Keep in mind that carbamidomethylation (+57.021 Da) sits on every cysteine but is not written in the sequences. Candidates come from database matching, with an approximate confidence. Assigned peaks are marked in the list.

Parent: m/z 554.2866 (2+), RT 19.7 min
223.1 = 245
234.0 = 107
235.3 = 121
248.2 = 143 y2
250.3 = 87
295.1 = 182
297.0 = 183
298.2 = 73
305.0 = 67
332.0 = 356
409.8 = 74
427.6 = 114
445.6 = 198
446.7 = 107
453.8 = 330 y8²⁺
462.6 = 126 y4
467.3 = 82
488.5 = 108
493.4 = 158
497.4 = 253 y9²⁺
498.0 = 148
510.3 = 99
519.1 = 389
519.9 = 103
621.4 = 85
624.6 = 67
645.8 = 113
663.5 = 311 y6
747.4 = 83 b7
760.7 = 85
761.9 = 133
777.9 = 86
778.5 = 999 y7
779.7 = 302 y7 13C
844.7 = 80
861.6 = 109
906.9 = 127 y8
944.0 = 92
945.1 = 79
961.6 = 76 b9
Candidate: NSKDSNTLTK
Match probability: 0.99
Modifications: none | Share of listed intensity explained: 41% | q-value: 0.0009 | From protein: Fibrinogen alpha chain (FGA, P02672) | Neutral mass: 1106.559 Da

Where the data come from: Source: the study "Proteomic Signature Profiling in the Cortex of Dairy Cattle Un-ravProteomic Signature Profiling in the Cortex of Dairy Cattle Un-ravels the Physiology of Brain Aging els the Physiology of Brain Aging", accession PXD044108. Sample species: Bos taurus. Sample details: material: brain cortex; health: healthy; treatment: aged (16-24 years). Proteolysis: trypsin. Spectra from LTQ Orbitrap, fragmentation method CID. The fragment scans are low resolution (about ±0.5 m/z).